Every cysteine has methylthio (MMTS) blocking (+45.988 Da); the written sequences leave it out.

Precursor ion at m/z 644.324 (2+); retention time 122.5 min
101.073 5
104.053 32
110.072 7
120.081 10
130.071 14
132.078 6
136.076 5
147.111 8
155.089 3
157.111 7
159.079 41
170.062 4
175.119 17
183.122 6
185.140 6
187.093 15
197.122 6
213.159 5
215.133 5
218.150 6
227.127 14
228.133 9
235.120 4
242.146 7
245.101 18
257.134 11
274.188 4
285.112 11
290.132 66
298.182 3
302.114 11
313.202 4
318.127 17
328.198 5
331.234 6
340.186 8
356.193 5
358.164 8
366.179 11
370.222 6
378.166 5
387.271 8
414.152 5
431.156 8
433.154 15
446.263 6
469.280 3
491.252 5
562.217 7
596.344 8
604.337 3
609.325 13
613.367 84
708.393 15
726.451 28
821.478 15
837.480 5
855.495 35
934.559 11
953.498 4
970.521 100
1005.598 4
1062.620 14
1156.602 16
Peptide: MWDELPEIVR, 99%
Modified residues: none; Share of listed intensity explained: 56%; Stretches of unproven order: P6-E7
What each peak is:
* 104.053 = M immonium
* 175.119 = y(1)
* 213.159 = int IV
* 274.188 = y(2)
* 290.132 = a(2)
* 298.182 = y(5)-H2O 2+
* 302.114 = int WD
* 318.127 = b(2)
* 340.186 = int ELP
* 358.164 = int DEL
* 387.271 = y(3)
* 431.156 = int WDE
* 433.154 = b(3)
* 596.344 = y(5)-NH3
* 613.367 = y(5)
* 726.451 = y(6)
* 837.480 = y(7)-H2O
* 855.495 = y(7)
* 953.498 = y(8)-NH3
* 970.521 = y(8)
* 1156.602 = y(9)

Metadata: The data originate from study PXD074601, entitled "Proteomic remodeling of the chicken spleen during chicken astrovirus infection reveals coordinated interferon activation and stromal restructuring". Source species: Gallus gallus. Recorded for this sample: strain: specific-pathogen-free White Leghorn; material: spleen; time: 4 days post-infection. The protease here was trypsin. Analysis was carried out on Q Exactive.